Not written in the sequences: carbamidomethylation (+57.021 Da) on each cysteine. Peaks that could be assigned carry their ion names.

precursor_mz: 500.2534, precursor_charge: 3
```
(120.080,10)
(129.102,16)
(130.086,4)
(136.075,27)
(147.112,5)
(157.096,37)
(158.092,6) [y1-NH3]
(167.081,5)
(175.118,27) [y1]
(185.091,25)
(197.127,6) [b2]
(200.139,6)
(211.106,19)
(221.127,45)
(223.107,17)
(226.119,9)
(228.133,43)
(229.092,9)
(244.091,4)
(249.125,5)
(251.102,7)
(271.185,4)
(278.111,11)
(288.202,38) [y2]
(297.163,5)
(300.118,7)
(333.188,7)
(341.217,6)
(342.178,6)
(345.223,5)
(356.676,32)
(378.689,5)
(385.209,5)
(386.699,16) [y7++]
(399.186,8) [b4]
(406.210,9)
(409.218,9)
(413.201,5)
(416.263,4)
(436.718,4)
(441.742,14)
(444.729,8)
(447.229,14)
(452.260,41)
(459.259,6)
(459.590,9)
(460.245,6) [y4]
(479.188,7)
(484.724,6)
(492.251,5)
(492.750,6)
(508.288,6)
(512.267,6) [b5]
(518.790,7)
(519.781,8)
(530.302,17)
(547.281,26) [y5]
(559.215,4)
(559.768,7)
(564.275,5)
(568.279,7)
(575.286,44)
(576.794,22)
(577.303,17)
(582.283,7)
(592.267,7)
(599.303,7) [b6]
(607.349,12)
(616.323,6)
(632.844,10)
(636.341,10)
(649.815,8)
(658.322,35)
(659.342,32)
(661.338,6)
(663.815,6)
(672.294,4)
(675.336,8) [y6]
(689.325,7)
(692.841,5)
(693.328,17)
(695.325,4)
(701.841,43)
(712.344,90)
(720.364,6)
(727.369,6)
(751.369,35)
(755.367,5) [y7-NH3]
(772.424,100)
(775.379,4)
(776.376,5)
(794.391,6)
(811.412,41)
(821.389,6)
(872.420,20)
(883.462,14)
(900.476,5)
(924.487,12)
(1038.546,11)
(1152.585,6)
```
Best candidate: VPSDISQPQSGDLR
How sure: 90%
Modified residues: none | Calculated mass: 1497.7423 Da | Backbone bonds with an ion: 10 of 13 | Stretches of unproven order: V1-P2, S3-D4, G11-D12

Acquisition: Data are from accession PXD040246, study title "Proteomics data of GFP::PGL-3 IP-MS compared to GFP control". The sample comes from Caenorhabditis elegans. Conditions of this sample: material: embryos; treatment: heat stress (26 °C); extract: GFP-Trap immunoprecipitation. enzyme=trypsin. Data were collected with HCD fragmentation on Orbitrap Exploris 480.